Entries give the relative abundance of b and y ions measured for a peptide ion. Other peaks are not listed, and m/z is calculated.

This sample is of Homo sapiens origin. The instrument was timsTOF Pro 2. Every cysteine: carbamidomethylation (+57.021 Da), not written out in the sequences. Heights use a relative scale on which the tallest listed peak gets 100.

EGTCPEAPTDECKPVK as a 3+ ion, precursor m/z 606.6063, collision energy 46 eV
316.183 100 y5^2
343.234 52 y3
448.150 64 b4
471.329 34 y4
537.268 75 y9^2
545.202 70 b5
572.787 44 y10^2
631.360 82 y5
674.245 35 b6
685.835 91 y12^2
760.402 30 y6
786.819 7 b14^2
875.429 79 y7
976.477 46 y8
1073.530 83 y9
1144.567 36 y10
1273.609 34 y11

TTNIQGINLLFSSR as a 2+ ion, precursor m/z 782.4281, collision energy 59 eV
203.103 100 b2
262.151 65 y2
317.146 88 b3
349.183 32 y3
496.251 63 y4
609.336 55 y5
722.420 46 y6
836.462 68 y7
949.547 52 y8
1006.568 72 y9
1134.627 78 y10
1247.711 95 y11
1361.754 41 y12

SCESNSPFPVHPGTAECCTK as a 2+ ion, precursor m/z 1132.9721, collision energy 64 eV
248.070 5 b2
248.160 19 y2
377.113 56 b3
408.191 34 y3
464.145 38 b4
568.222 35 y4
578.188 43 b5
665.220 66 b6
697.264 44 y5
762.272 45 b7
768.302 43 y6
869.349 27 y7
909.341 26 b8
926.371 63 y8
1006.393 19 b9
1023.423 100 y9
1105.462 28 b10
1160.482 41 y10
1242.521 33 b11
1259.551 31 y11
1339.574 20 b12
1356.604 21 y12
1497.643 18 b14
1503.672 30 y13
1568.680 28 b15
1600.725 6 y14
1687.757 12 y15
1697.722 17 b16
1801.800 24 y16
1857.753 19 b17
1888.832 29 y17